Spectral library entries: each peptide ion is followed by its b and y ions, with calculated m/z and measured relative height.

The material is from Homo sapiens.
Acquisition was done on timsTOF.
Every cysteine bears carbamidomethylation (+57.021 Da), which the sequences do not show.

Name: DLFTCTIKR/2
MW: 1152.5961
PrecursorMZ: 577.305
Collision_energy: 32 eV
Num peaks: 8
303.214 49 y2
376.187 25 b3
477.234 100 b4
517.346 45 y4
677.376 33 y5
778.424 66 y6
851.397 7 b7
925.492 80 y7

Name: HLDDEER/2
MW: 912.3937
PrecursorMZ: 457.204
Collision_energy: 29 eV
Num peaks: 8
304.162 70 y2
366.177 61 b3
433.204 29 y3
481.204 57 b4
548.231 27 y4
663.258 84 y5
739.289 100 b6
776.342 76 y6

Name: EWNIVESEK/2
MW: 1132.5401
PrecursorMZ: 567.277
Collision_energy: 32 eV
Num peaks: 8
316.129 99 b2
363.187 36 y3
492.230 26 y4
543.256 41 b4
591.298 99 y5
704.383 61 y6
818.425 100 y7
1004.505 31 y8

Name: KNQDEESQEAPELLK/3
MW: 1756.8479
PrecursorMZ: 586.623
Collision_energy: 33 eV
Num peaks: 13
260.197 52 y2
373.281 31 y3
464.261 100 y8²⁺
486.231 60 b4
544.728 50 b9²⁺
580.247 27 b10²⁺
599.376 50 y5
615.273 68 b5
670.413 46 y6
744.316 52 b6
799.456 50 y7
927.515 65 y8
959.406 36 b8

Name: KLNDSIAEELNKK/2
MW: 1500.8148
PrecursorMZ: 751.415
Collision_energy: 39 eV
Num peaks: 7
471.256 100 b4
671.372 100 b6
831.457 87 y7
1000.495 48 b9
1031.573 60 y9
1113.579 15 b10
1146.600 16 y10

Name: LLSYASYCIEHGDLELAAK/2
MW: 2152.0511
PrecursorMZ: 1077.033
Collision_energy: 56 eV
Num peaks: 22
218.150 65 y2
289.187 78 y3
314.207 45 b3
402.271 57 y4
477.271 65 b4
531.314 100 y5
548.308 66 b5
635.340 71 b6
644.398 75 y6
759.425 65 y7
798.403 21 b7
816.446 17 y8
953.505 74 y9
958.434 41 b8
1071.518 34 b9
1082.548 72 y10
1195.632 23 y11
1355.662 36 y12
1394.641 35 b12
1518.726 9 y13
1605.758 49 y14
1622.752 47 b14

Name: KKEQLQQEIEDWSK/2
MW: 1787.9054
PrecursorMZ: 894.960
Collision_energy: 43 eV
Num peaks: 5
420.224 37 y3
535.251 100 y4
627.382 38 b5
906.420 60 y7
1254.669 7 b10

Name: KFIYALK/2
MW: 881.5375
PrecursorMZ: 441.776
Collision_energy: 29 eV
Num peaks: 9
260.197 58 y2
276.171 23 b2
331.234 80 y3
494.297 93 y4
552.318 7 b4
607.381 87 y5
623.355 39 b5
736.439 14 b6
754.450 100 y6

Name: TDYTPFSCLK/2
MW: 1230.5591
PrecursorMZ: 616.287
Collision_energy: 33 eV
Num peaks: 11
217.082 17 b2
380.145 23 b3
420.228 12 y3
481.193 2 b4
507.260 27 y4
654.328 24 y5
725.314 27 b6
751.381 100 y6
852.428 25 y7
1015.492 17 y8
1130.519 6 y9

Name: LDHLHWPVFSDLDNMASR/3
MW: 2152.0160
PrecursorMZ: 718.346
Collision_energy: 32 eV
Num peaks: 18
366.177 38 b3
401.703 25 b6²⁺
464.229 57 y4
479.261 25 b4
499.764 100 b8²⁺
573.298 58 b9²⁺
578.259 40 y10²⁺
578.271 30 y5
616.320 52 b5
616.814 30 b10²⁺
674.328 29 b11²⁺
693.298 31 y6
802.399 13 b6
845.405 40 b14²⁺
921.409 28 y8
998.521 13 b8
1008.441 31 y9
1155.510 21 y10